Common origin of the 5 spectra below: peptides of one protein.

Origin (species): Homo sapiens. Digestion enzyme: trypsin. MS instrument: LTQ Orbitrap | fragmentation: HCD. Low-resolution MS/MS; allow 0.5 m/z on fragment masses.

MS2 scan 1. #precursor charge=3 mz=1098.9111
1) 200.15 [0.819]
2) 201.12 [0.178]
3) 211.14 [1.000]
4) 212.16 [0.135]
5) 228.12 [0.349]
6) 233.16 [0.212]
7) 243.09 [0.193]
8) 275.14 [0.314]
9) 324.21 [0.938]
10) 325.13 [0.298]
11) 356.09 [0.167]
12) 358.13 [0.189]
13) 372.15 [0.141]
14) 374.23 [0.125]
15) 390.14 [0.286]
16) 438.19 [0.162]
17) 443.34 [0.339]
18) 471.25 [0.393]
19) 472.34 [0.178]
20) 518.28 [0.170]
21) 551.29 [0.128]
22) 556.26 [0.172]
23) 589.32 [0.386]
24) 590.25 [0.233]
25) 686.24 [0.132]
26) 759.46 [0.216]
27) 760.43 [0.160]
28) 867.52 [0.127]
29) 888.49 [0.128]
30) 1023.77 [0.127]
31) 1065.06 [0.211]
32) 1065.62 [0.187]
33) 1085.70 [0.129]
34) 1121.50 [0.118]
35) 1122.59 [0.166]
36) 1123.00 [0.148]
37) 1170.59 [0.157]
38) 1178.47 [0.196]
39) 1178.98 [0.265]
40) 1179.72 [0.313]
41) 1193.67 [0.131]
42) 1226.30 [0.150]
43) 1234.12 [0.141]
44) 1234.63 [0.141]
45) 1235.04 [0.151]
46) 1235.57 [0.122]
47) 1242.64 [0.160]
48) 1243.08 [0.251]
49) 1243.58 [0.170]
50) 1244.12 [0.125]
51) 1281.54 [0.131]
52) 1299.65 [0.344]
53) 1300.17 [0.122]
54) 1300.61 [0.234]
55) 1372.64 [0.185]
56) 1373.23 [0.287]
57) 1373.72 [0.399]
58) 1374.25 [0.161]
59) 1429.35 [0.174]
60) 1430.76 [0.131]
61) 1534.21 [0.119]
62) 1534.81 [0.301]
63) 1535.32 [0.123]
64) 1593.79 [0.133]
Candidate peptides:
1. NIPLLFLQNITGFMVGREYEAEGIAKDGAK | 0.99
Peak assignments:
ion	m/z
a2 or y2-H2O	200.15
b2-NH3	211.14
b2	228.12
y3	275.14
y4-H2O	372.15
y4	390.14
b4	438.19
y5	518.28
b5	551.29
y6	589.32
y8	759.46
y9	888.49
y20^2	1065.06
y21^2	1121.50
y22^2	1178.98
y23^2	1243.08
y24^2	1299.65
y25^2	1372.64
y26^2	1429.35
y28^2	1534.21
y15	1593.79

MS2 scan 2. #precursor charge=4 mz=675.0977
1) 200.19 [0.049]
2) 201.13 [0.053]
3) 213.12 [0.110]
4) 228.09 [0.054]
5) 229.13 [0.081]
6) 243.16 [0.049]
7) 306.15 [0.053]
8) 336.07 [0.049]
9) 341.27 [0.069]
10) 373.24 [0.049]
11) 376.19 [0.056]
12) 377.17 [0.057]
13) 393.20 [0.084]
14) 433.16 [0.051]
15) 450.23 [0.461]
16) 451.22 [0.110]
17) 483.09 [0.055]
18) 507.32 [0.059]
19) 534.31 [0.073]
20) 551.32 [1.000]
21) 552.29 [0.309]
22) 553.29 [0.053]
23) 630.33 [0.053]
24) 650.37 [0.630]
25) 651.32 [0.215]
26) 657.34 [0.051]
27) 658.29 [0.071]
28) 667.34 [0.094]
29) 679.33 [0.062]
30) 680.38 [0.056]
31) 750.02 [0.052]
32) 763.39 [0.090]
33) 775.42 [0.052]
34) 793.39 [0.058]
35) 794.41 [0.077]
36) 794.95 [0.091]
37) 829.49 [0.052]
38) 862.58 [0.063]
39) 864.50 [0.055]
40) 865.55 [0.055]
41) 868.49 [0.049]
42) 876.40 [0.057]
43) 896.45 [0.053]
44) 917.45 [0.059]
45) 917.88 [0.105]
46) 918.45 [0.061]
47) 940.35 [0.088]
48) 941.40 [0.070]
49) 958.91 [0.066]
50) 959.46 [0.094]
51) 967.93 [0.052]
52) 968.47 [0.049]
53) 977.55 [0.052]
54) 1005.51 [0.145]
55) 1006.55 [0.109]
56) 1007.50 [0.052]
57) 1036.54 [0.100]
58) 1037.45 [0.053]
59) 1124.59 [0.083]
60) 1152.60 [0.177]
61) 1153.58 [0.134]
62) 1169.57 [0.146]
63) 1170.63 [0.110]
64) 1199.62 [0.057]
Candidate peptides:
1. IVDGSRFTEFKAFYGDTLVTGFAR | 0.99
Peak assignments:
ion	m/z
b2	213.12
y2-NH3	229.13
y3-NH3	376.19
y3	393.20
y4	450.23
y4 13C	451.22
y5-NH3	534.31
y5	551.32
y5 13C	552.29
y6	650.37
y6 13C	651.32
b12-H2O^2	667.34
y7	763.39
b7	775.42
y8	864.50
b8	876.40
b16^2	917.88
b17-NH3^2 or b17-H2O^2	959.46
b17^2	967.93
a9	977.55
b9	1005.51
b9 13C	1006.55
y10	1036.54
y10 13C	1037.45
b20^2 or a10	1124.59
b10	1152.60
b10 13C	1153.58
y11	1199.62

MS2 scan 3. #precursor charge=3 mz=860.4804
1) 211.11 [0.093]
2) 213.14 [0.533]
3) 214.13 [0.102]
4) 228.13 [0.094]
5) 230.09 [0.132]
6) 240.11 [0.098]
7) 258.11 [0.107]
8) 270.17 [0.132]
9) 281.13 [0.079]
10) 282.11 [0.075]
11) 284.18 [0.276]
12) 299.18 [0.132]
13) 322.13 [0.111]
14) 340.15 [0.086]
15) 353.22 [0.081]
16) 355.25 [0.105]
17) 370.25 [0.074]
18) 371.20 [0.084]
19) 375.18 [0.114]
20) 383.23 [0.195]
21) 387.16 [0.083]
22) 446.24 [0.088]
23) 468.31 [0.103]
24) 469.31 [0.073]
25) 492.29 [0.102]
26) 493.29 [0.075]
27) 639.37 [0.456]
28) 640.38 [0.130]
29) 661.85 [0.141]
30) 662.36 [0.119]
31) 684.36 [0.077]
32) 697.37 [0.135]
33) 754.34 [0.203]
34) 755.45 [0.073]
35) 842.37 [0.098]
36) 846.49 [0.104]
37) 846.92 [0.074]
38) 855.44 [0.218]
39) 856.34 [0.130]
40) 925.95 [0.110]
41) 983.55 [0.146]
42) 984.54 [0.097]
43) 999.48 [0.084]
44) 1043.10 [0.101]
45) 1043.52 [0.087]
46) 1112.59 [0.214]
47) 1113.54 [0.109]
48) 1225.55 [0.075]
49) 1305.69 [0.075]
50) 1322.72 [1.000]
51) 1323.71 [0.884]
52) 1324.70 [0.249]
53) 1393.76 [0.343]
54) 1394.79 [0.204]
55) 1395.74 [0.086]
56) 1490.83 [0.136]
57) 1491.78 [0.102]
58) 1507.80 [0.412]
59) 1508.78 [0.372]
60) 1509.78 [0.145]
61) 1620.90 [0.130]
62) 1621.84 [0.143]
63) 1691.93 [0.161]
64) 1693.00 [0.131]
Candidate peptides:
1. LVLGLSFSAALNAPIEKTDFGIFR | 0.99
Peak assignments:
ion	m/z
b2	213.14
y2	322.13
a4	355.25
b4	383.23
a5	468.31
y4	492.29
y5	639.37
y5 13C	640.38
y11^2	661.85
y12^2	697.37
y6 or y13^2	754.34
y15^2	846.49
y7	855.44
y7 13C	856.34
y17^2	925.95
y8	983.55
y8 13C	984.54
y18^2	999.48
y9	1112.59
y9 13C	1113.54
y10	1225.55
y11-NH3	1305.69
y11	1322.72
y11 13C	1323.71
y12	1393.76
y12 13C	1394.79
y13	1507.80
y13 13C	1508.78
y14	1620.90
y14 13C	1621.84
y15	1691.93
y15 13C	1693.00

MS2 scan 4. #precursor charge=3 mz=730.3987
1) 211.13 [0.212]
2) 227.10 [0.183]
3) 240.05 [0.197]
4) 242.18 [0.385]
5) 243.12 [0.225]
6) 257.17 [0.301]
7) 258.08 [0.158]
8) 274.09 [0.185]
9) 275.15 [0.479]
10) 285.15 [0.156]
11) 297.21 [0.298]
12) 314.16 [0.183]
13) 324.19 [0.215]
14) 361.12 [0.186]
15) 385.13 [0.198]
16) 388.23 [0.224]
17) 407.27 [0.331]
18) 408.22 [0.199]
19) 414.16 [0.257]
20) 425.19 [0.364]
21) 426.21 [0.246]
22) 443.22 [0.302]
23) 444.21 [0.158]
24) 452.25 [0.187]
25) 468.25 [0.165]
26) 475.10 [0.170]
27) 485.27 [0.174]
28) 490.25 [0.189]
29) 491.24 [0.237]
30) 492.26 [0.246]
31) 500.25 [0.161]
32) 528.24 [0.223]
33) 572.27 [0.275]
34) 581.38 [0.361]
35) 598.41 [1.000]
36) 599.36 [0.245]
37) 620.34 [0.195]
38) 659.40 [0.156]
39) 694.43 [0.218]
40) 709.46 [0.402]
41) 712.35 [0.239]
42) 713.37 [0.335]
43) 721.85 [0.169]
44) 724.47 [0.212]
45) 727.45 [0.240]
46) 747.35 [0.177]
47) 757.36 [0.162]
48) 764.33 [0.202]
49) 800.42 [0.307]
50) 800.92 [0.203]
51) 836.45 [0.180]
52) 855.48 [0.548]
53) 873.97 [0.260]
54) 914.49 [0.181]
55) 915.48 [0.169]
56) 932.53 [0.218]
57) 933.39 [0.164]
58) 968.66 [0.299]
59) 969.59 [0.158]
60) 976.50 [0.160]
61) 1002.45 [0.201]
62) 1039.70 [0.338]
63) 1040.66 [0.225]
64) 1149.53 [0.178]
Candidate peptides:
1. EGKQFSSADEAALKEPIIKK | 0.99
Peak assignments:
ion	m/z
y2-H2O	257.17
y2	275.15
y3	388.23
b4-H2O	425.19
b4	443.22
b5-H2O	572.27
y5-NH3	581.38
y5	598.41
y5 13C	599.36
y11^2	620.34
y6-H2O	709.46
y13^2	713.37
prec-H2O^3	724.47
y6	727.45
b7-NH3	747.35
b7	764.33
y15^2	800.42
y7	855.48
y16^2	873.97
y8	968.66
y8 13C	969.59
y9	1039.70
y9 13C	1040.66

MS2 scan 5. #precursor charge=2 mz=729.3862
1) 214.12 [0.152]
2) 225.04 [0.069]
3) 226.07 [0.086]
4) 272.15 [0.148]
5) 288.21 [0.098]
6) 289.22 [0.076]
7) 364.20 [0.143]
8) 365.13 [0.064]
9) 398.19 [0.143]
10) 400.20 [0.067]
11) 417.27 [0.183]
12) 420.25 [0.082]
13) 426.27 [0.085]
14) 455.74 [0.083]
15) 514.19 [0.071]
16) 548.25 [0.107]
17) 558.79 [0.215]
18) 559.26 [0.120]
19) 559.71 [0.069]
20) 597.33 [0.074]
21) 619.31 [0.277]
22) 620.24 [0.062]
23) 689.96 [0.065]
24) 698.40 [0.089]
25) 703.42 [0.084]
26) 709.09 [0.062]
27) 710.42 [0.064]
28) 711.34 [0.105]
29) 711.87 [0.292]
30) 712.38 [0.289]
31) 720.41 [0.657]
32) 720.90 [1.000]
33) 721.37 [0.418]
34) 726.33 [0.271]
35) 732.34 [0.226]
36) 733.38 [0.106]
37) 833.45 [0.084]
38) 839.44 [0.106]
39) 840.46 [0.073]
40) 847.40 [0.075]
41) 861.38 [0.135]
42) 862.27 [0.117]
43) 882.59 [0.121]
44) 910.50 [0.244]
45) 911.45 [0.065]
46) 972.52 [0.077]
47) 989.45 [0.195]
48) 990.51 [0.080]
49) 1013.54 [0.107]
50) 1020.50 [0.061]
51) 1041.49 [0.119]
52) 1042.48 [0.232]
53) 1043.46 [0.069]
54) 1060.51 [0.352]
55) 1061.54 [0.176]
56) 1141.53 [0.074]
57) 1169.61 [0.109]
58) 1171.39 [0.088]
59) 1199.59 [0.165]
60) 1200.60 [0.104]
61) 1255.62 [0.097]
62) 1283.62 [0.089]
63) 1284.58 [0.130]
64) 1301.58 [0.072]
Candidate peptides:
1. QLRAQEIAMQNR | 0.99
Peak assignments:
ion	m/z
a2	214.12
b2-NH3	225.04
y2-NH3	272.15
b3	398.19
y3-NH3	400.20
y3	417.27
b7^2	420.25
b8^2	455.74
y4	548.25
b5	597.33
y5	619.31
y5 13C	620.24
a6	698.40
prec-H2O^2	720.41
b6	726.33
y6	732.34
y6 13C	733.38
b7	839.44
b7 13C	840.46
y7	861.38
b8	910.50
b8 13C	911.45
y8-NH3	972.52
y8	989.45
y8 13C	990.51
a9	1013.54
b9	1041.49
y9-H2O	1042.48
y9	1060.51
y9 13C	1061.54
a10	1141.53
b10	1169.61
y10-NH3	1199.59
y10-NH3 13C	1200.60
a11	1255.62
b11	1283.62

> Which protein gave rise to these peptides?
Methylcrotonoyl-CoA carboxylase beta chain, mitochondrial (MCCC2, Q9HCC0).

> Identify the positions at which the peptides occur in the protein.
QLRAQEIAMQNR (153-164), IVDGSRFTEFKAFYGDTLVTGFAR (338-361), NIPLLFLQNITGFMVGREYEAEGIAKDGAK (395-424), EGKQFSSADEAALKEPIIKK (493-512), LVLGLSFSAALNAPIEKTDFGIFR (539-562).

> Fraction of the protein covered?
The peptides cover 110 of the 563 residues, i.e. 20%.